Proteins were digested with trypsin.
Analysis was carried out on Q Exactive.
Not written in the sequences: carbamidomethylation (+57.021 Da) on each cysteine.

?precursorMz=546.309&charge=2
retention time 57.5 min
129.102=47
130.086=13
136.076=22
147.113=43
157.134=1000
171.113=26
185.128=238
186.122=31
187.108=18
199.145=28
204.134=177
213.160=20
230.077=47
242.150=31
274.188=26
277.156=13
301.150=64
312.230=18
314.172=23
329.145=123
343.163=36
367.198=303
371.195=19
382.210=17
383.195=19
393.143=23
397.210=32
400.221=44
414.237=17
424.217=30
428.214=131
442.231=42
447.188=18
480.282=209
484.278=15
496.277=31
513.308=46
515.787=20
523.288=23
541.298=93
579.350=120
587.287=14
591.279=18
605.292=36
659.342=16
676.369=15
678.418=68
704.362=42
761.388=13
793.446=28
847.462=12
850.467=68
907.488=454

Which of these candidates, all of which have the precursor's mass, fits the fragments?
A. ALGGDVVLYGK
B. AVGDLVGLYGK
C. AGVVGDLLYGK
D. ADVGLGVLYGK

A.

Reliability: 99%
Assigned peaks:
157.13	a2+
907.49	y9+
367.20	y3+
185.13	b2+
480.28	y4+
204.13	y2+
329.15	int(GGDV)
579.35	y5+
678.42	y6+
850.47	y8+
129.10	y1-H2O+
230.08	int(GGD)
147.11	y1+
343.16	int(LGGD)
242.15	b3+
186.12	y2-H2O+
793.45	y7+
199.15	int(VV)
171.11	int(LG)
314.17	int(DVV)
136.08	immonium Y
213.16	int(VL)
371.20	int(GDVV)
187.11	y2-NH3+
312.23	int(VVL)
130.09	y1-NH3+
277.16	int(LY)